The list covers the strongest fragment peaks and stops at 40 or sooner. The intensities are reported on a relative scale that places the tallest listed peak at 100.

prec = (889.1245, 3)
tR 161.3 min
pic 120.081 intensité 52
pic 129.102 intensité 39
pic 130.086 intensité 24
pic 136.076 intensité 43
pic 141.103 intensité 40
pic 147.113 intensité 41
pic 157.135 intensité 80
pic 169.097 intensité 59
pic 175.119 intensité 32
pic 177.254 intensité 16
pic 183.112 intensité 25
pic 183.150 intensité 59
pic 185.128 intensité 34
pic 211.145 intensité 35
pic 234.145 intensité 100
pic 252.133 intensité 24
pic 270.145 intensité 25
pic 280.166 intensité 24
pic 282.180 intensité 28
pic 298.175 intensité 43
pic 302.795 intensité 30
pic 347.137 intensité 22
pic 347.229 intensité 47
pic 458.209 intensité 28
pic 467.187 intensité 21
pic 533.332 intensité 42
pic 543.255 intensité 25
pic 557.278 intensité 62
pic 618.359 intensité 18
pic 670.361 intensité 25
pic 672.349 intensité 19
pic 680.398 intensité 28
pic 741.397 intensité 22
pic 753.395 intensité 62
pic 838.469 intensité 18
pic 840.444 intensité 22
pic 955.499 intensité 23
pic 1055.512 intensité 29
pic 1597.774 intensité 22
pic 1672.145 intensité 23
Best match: ALPLSC(+57.02)VLTLPATGSETNC(+57.02)FSVISK
Confidence in the match: 0.90
PTMs: carbamidomethylation on C6 and carbamidomethylation on C19 | Elemental formula: C116H193N29O38S2 | Calculated monoisotopic mass: 2664.3503 Da | Mass error: +0.5 ppm | Taxon: Proteus mirabilis | Residues the ladder does not order: A1-L2, L4-V7, L8-L10, P11-E16, T17-N18, S21-V22
Fragment matches: F immonium at 120.081; y1-H2O at 129.102; y1-NH3 at 130.086; internal PA-CO at 141.103; y1 at 147.113; a2 at 157.135; internal PA at 169.097; internal LP-CO at 183.150; b2 at 185.128; internal LP at 211.145; y2 at 234.145; internal PAT-H2O at 252.133; internal PAT at 270.145; internal PLS-H2O at 280.166; b3 at 282.180; internal PLS at 298.175; internal SC(+57.02)V at 347.137; y3 at 347.229; internal PLSC(+57.02) at 458.209; y5 at 533.332; internal PLSC(+57.02)V at 557.278; internal PLSC(+57.02)VL at 670.361; y6 at 680.398; b7 at 741.397; y7 at 840.444; y9 at 1055.512; y15 at 1597.774

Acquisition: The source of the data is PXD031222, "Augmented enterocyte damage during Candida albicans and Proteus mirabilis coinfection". Species listed for the study: Candida albicans and Proteus mirabilis HI4320. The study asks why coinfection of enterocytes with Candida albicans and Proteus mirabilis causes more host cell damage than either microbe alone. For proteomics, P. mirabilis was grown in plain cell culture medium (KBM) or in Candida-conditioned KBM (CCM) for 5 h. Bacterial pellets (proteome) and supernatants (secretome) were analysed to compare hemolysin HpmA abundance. Sample conditions: strain: HI4320; medium: KBM cell culture medium; treatment: none (unconditioned medium); time: 5 h. The peptides come from proteins digested with trypsin. Recorded on Q Exactive HF.